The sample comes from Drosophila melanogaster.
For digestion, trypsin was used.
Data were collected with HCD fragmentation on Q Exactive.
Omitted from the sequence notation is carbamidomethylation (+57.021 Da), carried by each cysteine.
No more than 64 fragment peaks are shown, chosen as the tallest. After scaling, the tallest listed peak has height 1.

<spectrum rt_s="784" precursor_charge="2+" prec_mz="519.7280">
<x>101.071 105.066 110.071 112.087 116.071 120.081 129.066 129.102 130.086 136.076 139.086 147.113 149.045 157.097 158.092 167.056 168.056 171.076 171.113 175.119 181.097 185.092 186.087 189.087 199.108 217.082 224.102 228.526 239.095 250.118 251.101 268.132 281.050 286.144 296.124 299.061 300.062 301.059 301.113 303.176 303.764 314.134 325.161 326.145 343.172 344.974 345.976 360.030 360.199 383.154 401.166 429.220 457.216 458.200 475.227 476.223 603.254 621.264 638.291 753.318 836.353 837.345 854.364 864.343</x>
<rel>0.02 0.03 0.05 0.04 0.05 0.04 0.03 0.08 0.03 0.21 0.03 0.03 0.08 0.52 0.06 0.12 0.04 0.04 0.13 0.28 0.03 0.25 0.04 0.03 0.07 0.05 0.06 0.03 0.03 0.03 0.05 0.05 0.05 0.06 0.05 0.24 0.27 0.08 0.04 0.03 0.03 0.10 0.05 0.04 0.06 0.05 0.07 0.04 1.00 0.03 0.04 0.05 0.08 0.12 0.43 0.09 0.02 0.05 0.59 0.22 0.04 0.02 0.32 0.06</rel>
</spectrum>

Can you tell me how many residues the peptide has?
Number of residues: 9.

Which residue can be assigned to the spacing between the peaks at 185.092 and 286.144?
Between the peaks lies a gap of 101.052, matching threonine (T), for which the residue mass is 101.048.

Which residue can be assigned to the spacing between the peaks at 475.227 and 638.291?
Gap: 163.064 | Match: tyrosine (Y) | Residue mass: 163.063

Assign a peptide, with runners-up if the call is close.
SPTDYN[Deamidated]GQR
Probability correct: 0.99

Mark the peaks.
y3+ (360.199); y5+ (638.291); a2+ (157.097); y4+ (475.227); y7+ (854.364); y1+ (175.119); b2+ (185.092); y6+ (753.318); immonium Y (136.076); internal PT-CO (171.113); y4-NH3+ (458.200); internal PTD (314.134); y4-H2O+ (457.216); internal PT (199.108); b3+ (286.144); b8+ (864.343); y1-NH3+ (158.092); y3-NH3+ (343.172); b3-H2O+ (268.132); internal TD (217.082); internal PTD-H2O (296.124); y5-NH3+ (621.264); y7-H2O+ (836.353); internal GQ (186.087); immonium R-NH3 (112.087); b4+ (401.166); internal N[Deamidated]GQ (301.113); internal PT-H2O (181.097); internal TD-CO (189.087); y2+ (303.176); b4-H2O+ (383.154); y7-NH3+ (837.345); immonium Q (101.071)